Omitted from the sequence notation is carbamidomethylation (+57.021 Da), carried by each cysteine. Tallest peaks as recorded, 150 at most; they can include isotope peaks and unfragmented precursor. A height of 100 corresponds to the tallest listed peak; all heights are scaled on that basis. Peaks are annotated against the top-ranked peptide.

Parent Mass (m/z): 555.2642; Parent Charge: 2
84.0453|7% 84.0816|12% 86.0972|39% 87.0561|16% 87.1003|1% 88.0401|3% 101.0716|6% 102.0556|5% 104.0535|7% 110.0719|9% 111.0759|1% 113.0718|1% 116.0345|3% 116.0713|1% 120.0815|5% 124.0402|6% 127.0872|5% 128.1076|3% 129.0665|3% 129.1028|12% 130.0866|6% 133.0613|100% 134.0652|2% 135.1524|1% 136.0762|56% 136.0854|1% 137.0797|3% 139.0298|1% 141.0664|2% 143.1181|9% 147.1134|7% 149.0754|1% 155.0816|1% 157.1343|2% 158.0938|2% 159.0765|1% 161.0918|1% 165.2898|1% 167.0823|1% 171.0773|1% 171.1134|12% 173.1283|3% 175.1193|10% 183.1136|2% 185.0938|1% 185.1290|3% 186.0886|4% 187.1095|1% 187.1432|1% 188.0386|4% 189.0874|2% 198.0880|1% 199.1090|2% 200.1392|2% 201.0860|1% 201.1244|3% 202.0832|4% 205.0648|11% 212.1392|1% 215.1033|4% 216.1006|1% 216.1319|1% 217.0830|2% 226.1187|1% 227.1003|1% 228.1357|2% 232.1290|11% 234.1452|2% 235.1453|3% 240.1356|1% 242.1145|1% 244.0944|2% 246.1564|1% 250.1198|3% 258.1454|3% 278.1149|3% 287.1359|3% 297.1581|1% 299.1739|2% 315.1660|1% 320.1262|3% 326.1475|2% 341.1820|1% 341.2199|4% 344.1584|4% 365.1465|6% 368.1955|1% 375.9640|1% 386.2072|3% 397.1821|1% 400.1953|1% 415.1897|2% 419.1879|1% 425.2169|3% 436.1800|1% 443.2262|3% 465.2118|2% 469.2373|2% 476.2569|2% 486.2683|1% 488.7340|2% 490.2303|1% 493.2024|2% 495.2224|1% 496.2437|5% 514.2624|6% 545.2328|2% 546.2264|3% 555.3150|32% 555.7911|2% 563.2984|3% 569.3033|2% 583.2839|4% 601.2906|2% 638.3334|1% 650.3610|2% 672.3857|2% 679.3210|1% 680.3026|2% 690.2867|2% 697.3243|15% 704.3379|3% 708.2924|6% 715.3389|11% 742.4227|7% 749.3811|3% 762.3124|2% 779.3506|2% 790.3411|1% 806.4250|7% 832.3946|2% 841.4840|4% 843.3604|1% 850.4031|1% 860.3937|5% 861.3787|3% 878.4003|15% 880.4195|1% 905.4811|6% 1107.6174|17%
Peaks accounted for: 87.0561 [N immonium] | 101.0716 [internal GA-CO] | 116.0345 [y1-NH3] | 129.0665 [internal GA] | 133.0613 [y1] | 134.0652 [y1 iso1] | 136.0762 [Y immonium] | 137.0797 [Y immonium iso1] | 141.0664 [internal AS-H2O] | 143.1181 [a2] | 159.0765 [internal AS] | 171.1134 [b2] | 186.0886 [internal GAG] | 198.0880 [internal ASG-H2O] | 202.0832 [internal SN] | 215.1033 [y2-NH3] | 216.1006 [internal ASG] | 232.1290 [y2] | 240.1356 [b3-H2O] | 250.1198 [internal NY-CO] | 258.1454 [b3] | 278.1149 [internal NY] | 287.1359 [internal ASGA] | 297.1581 [b4-H2O] | 315.1660 [b4] | 365.1465 [internal SNY] | 368.1955 [b5-H2O] | 386.2072 [b5] | 425.2169 [b6-H2O] | 443.2262 [b6] | 486.2683 [a7] | 514.2624 [b7] | 583.2839 [b8-H2O] | 601.2906 [b8] | 697.3243 [b9-H2O] | 715.3389 [b9] | 850.4031 [a10] | 860.3937 [b10-H2O] | 861.3787 [b10-NH3] | 878.4003 [b10]
Top candidate: VASGAGASNYVN
Confidence: 0.99
Formula: C46H72N14O18
Calculated mass: 1108.5149 Da
Precursor error: -0.9 ppm
Bonds covered: 10 of 11
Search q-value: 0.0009
Cleavage: one end was not made by the enzyme

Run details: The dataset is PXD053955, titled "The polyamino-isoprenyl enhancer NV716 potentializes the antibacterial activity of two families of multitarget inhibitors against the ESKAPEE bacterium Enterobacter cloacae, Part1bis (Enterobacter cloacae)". The sample is from Enterobacter cloacae. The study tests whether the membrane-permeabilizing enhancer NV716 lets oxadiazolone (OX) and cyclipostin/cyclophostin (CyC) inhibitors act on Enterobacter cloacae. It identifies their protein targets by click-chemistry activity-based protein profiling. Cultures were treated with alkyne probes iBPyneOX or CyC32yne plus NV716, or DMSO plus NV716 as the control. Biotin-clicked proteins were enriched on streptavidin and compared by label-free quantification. Sample details: strain: ATCC 23355; material: cell lysate; extract: streptavidin enrichment of click-labelled proteins. Proteolysis was carried out with trypsin. Mass spectrometer: Q Exactive Plus. Fragment peaks have been charge-reduced to 1+ wherever their charge could be determined.